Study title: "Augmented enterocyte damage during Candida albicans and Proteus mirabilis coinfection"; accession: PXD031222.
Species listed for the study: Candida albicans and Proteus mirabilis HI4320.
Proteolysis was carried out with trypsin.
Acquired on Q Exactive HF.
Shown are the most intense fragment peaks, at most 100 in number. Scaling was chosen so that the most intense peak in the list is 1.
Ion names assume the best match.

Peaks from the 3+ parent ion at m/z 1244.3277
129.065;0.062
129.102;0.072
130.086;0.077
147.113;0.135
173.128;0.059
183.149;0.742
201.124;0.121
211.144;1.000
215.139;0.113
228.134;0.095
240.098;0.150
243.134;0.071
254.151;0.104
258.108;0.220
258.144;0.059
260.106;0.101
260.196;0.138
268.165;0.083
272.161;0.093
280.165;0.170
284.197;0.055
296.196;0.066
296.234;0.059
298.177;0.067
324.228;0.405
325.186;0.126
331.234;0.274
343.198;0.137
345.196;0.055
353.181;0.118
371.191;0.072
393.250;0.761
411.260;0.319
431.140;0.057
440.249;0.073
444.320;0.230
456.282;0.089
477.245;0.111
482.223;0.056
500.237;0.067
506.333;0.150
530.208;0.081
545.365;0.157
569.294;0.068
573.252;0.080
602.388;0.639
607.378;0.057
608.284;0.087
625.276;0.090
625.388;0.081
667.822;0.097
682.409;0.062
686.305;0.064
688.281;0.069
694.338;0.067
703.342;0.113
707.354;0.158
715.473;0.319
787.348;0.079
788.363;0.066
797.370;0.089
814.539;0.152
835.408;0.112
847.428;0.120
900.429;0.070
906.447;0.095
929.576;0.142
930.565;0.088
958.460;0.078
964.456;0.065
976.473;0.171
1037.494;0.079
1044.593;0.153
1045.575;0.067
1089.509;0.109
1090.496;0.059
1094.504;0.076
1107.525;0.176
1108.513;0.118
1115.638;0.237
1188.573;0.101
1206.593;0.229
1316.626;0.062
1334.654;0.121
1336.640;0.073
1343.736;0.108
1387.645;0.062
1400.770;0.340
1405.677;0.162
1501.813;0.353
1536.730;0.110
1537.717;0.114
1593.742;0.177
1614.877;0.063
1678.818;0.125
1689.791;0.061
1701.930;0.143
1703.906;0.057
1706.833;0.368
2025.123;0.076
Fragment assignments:
ion	m/z
y1 +K	147.113
y2 +L	260.196
y3 +A	331.234
y4 +L	444.320
y5 +T	545.365
y6 +G	602.388
y7 +I	715.473
y8 +V	814.539
y9 +D	929.576
y10 +D	1044.593
y11 +A	1115.638
y13 +VE	1343.736
y14 +G	1400.770
y15 +T	1501.813
y16 +I	1614.877
y17 +S	1701.930
y20 +PLL	2025.123
b2 +EQ	258.108
b3 +I	371.191
b4 +E	500.237
b7 +PLH	847.428
b8 +E	976.473
b9 +M	1107.525
b10 +V	1206.593
b11 +Q	1334.654
b11^2	667.822
b12 +A	1405.677
b12^2	703.342
b13 +M	1536.730
b14 +G	1593.742
b14^2	797.370
b15 +L	1706.833
y1-H2O	129.102
y1-NH3	130.086
y9-H2O^2	456.282
b2-H2O	240.098
b3-H2O	353.181
b4-H2O	482.223
b8-H2O	958.460
b9-H2O	1089.509
b9-NH3	1090.496
b10-H2O	1188.573
b11-H2O	1316.626
b12-H2O	1387.645
b12-H2O^2	694.338
b14-H2O^2	788.363
b15-NH3	1689.791
a3	343.198
a15	1678.818
internal LS-CO	173.128
internal PL-CO	183.149
internal LS	201.124
internal PL	211.144
internal IT	215.139
internal VQ	228.134
internal IE	243.134
internal ITG-H2O	254.151
internal TGV	258.144
internal AMG	260.106
internal GLP	268.165
internal ITG	272.161
internal LPL	324.228
internal PLLS	411.260
internal EADD	431.140
internal EPLH	477.245
internal PLHEM	608.284
internal PLLSIT	625.388
internal PLHEMV	707.354
Likeliest peptide: EQIEPLHEMVQAMGLPLLSITGVEADDVIGTLALK - secure, 99%
PTMs: none; Mass error: +1.1 ppm; From protein: DNA polymerase I (polA, B4EZ66); Protein positions: 90-124; Organism: Proteus mirabilis; Observed mass: 3729.961 Da